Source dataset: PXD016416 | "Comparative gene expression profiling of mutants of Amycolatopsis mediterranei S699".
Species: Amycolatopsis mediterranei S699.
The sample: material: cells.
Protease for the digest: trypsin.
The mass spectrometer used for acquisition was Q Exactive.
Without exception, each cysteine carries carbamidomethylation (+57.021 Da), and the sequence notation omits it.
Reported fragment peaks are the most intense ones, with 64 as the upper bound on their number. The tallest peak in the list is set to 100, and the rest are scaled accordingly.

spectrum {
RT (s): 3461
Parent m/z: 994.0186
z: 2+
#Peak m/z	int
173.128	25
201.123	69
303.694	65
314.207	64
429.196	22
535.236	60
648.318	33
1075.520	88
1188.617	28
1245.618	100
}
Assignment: SLLEADLGLAEQVISDDAK (prob. 90%)
Modified residues: none
Calculated mass: 1986.0157 Da
Mass error: +3.5 ppm
Share of listed intensity explained: 88%
Bonds covered: 7 of 18
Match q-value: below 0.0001
Protein: Phosphate-specific transport system accessory protein PhoU (RAM_46175, A0A9R0UEB2)
Residues: 33-51
Precursor neutral mass: 1986.023 Da
Residues whose order the peaks leave open: S1-L2, E4-L7, A10-V13, S15-K19
Peak annotations:
y5	535.236
y6 +I	648.318
y10	1075.520
y11 +L	1188.617
y12 +G	1245.618
b2 +SL	201.123
b3 +L	314.207
a2	173.128
internal LEAD	429.196